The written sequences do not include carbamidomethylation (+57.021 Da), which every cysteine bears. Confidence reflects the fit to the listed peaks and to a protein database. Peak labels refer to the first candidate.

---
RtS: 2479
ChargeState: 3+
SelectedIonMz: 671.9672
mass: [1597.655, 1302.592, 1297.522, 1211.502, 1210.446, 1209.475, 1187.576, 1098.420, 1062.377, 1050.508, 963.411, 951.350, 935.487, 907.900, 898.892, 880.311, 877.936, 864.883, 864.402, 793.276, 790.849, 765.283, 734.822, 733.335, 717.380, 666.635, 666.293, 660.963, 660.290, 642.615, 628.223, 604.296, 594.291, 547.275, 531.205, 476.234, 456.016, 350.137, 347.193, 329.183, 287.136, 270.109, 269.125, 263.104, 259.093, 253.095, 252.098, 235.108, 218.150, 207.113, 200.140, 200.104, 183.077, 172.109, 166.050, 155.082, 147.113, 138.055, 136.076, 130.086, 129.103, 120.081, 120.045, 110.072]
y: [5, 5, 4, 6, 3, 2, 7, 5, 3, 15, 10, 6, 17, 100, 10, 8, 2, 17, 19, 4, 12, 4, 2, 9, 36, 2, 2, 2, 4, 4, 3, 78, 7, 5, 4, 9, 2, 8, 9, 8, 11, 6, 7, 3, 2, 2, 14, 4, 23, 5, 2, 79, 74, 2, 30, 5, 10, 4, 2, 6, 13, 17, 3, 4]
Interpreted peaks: 147.113 y1; 218.150 y2; 347.193 y3; 476.234 y4; 547.275 y5; 604.296 y6; 717.380 y7; 935.487 y9; 1050.508 y10; 1187.576 y11; 594.291 y11 2+; 1302.592 y12; 733.335 y13 2+; 790.849 y14 2+; 907.900 y16 2+; 200.104 b2; 287.136 b3; 1297.522 b11; 129.103 y1-H2O; 130.086 y1-NH3; 200.140 y2-H2O; 329.183 y3-H2O; 898.892 y16-H2O 2+; 963.411 y17-NH3 2+; 183.077 b2-NH3; 269.125 b3-H2O; 270.109 b3-NH3; 1062.377 b9-NH3; 531.205 b9-H2O 2+; 172.109 a2; 666.293 prec-NH3 3+; 207.113 internal SF-CO; 235.108 internal SF; 253.095 internal DH; 259.093 internal EE; 263.104 internal FD; 350.137 internal SFD; 110.072 H immonium; 120.081 F immonium; 136.076 Y immonium
Assignment: AQSFDYDHDAFLGAEEAK
Chance of being right: 0.99
Mods: none
Molecular formula: C89H124N22O32
Calculated mass: 2012.8752 Da
Matched intensity: 80%
Taxon: Homo sapiens
Precursor neutral mass: 2012.880 Da
Order not shown by the fragments: A1-Q2, A10-F11

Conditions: The material is from Homo sapiens. The spectra were recorded with HCD fragmentation.